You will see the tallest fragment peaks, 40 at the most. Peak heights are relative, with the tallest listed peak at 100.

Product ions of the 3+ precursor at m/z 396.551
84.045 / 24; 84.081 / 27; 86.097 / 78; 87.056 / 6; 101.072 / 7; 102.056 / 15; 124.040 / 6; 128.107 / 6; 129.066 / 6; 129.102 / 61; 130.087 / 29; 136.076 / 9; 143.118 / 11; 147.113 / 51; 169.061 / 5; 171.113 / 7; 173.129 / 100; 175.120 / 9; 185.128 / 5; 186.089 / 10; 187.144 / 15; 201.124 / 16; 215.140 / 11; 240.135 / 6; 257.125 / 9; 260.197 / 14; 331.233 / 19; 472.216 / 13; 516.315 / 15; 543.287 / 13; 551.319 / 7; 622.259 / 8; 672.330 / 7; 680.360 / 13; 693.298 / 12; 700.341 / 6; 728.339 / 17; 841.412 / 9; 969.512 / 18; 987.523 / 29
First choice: SIREGEGQALK (0.99)
Molecular formula: C49H86N16O18
Calculated mass: 1186.6306 Da
Cleavages seen: 6 of 10
Source protein: Leucine--tRNA ligase, cytoplasmic (CDC60, P26637)
Organism: Saccharomyces cerevisiae
Assignments: 147.113 = y1, 260.197 = y2, 331.233 = y3, 516.315 = y5, 987.523 = y9, 201.124 = b2, 543.287 = b5, 672.330 = b6, 129.102 = y1-H2O, 130.087 = y1-NH3, 969.512 = y9-H2O, 173.129 = a2, 185.128 = int(AL), 186.089 = int(GQ), 257.125 = int(GQA), 472.216 = int(REGE), 84.045 = Imm-E-H2O, 84.081 = Imm-K-NH3, 86.097 = Imm-L/I, 101.072 = Imm-Q, 102.056 = Imm-E

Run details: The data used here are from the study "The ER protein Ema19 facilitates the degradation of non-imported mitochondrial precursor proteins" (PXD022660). Species in the dataset: Chlamydomonas reinhardtii and Saccharomyces cerevisiae. The study asks how the ER membrane protein Ema19 affects the fate of mitochondrial precursor proteins that fail to be imported in yeast. Digest: trypsin. The experiment used Q Exactive HF as its mass spectrometer. Fragment m/z values are singly charged equivalents where a charge could be assigned, and as recorded otherwise.